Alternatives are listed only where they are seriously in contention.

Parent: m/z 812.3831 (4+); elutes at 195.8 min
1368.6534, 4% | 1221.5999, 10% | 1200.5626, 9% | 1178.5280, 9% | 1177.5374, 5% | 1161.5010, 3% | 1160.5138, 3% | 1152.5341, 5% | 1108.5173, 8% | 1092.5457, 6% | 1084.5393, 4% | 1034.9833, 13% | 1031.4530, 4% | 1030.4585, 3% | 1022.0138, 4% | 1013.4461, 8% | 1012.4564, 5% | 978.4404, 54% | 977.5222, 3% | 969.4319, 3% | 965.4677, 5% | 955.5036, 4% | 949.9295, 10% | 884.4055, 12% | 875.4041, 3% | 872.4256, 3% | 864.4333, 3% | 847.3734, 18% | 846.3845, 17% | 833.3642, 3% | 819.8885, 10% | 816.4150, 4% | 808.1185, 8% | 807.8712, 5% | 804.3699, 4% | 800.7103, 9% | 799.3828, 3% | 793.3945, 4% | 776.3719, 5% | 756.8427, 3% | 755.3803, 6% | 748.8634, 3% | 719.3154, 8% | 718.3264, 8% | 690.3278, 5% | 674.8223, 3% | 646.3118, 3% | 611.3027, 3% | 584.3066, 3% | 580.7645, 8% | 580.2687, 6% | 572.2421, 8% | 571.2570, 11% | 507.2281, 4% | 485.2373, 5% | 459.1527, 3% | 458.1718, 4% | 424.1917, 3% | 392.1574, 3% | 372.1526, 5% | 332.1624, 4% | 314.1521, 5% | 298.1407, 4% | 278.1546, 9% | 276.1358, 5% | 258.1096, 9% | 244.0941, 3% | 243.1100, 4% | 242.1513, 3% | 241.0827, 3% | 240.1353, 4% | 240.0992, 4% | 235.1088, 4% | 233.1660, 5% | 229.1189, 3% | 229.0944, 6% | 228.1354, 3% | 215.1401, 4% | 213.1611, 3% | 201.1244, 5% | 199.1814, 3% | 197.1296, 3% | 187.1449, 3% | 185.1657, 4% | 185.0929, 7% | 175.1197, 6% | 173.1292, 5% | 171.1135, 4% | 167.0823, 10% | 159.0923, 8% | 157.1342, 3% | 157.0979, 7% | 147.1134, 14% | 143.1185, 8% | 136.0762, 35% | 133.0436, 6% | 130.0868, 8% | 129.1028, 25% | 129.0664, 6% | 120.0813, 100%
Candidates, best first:
- C(cam)PEALFQPSFLGMESC(cam)GIHETVYNSIMK at M+1 (prob. 80%)
- C(cam)PEALFQ(deam)PSFLGMESC(cam)GIHETVYNSIMK (prob. 10%)
The extra dalton could be deamidation or an isotope peak.
Interpreted peaks for the first candidate: y1 (147.1134), y2 (278.1546), y6 (755.3803), y8 (955.5036), y9 (1084.5393), y10 (1221.5999), y10 2+ (611.3027), y13 2+ (776.3719), y14 2+ (819.8885), y15 2+ (884.4055), y16 2+ (949.9295), y17 2+ (978.4404), y18 2+ (1034.9833), y18 3+ (690.3278), y19 2+ (1108.5173), y21 2+ (1200.5626), y21 3+ (800.7103), b4 (458.1718), b5 (571.2570), b6 (718.3264), b7 (846.3845), b10 (1177.5374), y1-H2O (129.1028), y1-NH3 (130.0868), y15-H2O 2+ (875.4041), y17-H2O 2+ (969.4319), b9-H2O (1012.4564), b9-NH3 (1013.4461), b10-NH3 (1160.5138), a1 (133.0436), p-NH3 4+ (807.8712), int. LG-CO (143.1185), int. PS-CO (157.0979), int. PS-H2O (167.0823), int. LG (171.1135), int. TV-CO (173.1292), int. PS (185.0929), int. TV (201.1244), int. SF (235.1088), int. FQ (276.1358), int. PEA (298.1407), int. PSF-H2O (314.1521), int. PSF (332.1624), imm F (120.0813), imm Y (136.0762), p-NH3 4+ isotope (808.1185)

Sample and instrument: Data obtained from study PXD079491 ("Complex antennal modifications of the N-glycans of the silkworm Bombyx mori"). The sample originates from Bombyx mori. Experimental condition: extract: HILIC glycopeptide enrichment, trypsin in-solution digest. Proteins were subjected to digestion with trypsin. The peptide ions were fragmented by HCD; the mass spectrometer was Q Exactive HF.